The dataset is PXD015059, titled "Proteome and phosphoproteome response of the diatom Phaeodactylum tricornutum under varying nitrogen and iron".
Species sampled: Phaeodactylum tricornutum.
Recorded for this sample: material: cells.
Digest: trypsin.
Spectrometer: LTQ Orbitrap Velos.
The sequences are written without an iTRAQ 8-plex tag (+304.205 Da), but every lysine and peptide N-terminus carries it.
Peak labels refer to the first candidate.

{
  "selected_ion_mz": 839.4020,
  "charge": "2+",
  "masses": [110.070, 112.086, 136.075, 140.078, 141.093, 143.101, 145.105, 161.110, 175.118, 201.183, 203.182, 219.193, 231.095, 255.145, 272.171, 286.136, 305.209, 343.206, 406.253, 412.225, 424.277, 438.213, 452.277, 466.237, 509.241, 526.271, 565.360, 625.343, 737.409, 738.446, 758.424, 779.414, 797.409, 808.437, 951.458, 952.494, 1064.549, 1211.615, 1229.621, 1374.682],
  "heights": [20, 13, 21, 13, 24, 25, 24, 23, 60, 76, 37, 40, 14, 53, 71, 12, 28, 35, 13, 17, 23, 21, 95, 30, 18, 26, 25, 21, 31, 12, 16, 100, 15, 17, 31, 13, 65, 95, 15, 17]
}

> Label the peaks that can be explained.
112.086 imm. R-NH3, 175.118 y1, 255.145 y2-NH3, 272.171 y2, 286.136 internal LGD, 305.209 whole tag, 343.206 y3, 412.225 y4-H3PO4, 424.277 a1, 452.277 b1, 526.271 y5-H3PO4, 565.360 b2, 625.343 y6-H3PO4, 737.409 b4, 808.437 b5

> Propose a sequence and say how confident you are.
FLGDAM[+15.9949]VNS[+79.9663]APR, probability 99%

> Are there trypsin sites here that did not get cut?
Missed sites: 0.